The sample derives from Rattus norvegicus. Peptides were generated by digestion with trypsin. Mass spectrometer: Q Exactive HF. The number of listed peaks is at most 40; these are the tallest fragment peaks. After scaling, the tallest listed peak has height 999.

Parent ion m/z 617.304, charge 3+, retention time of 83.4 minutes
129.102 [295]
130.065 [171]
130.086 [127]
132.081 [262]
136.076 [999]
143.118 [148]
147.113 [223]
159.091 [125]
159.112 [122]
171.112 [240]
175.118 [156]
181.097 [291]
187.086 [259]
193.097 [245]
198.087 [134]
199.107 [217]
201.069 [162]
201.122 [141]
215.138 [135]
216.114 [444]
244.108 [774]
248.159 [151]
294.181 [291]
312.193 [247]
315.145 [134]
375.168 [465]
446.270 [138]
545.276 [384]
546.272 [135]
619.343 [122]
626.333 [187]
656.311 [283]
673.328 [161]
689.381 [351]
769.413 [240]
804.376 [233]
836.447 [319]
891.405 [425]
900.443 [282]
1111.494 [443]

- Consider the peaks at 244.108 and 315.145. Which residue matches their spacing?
  Spacing 71.037 -> alanine (A), residue mass 71.037.

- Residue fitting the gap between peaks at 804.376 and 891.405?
  The spacing of 87.029 matches serine (S), whose residue mass is 87.032.

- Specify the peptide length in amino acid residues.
  16 amino acid residues.

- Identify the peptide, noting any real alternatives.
  GWAPTLIGYSMQGLC(nem)K
Assignment confidence: high

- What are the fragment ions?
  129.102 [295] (y1-18)
130.065 [171] (n/a)
130.086 [127] (y1-17)
132.081 [262] (n/a)
136.076 [999] (imm(Y))
143.118 [148] (IG-28 internal)
147.113 [223] (y1)
159.091 [125] (imm(W))
159.112 [122] (n/a)
171.112 [240] (IG internal)
175.118 [156] (n/a)
181.097 [291] (PT-18 internal)
187.086 [259] (n/a)
193.097 [245] (n/a)
198.087 [134] (n/a)
199.107 [217] (PT internal)
201.069 [162] (n/a)
201.122 [141] (n/a)
215.138 [135] (TL internal)
216.114 [444] (a2)
244.108 [774] (b2)
248.159 [151] (n/a)
294.181 [291] (PTL-18 internal)
312.193 [247] (PTL internal)
315.145 [134] (b3)
375.168 [465] (y2)
446.270 [138] (n/a)
545.276 [384] (y4)
546.272 [135] (n/a)
619.343 [122] (n/a)
626.333 [187] (b6)
656.311 [283] (y5-17)
673.328 [161] (y5)
689.381 [351] (n/a)
769.413 [240] (n/a)
804.376 [233] (y6)
836.447 [319] (n/a)
891.405 [425] (y7)
900.443 [282] (n/a)
1111.494 [443] (y9)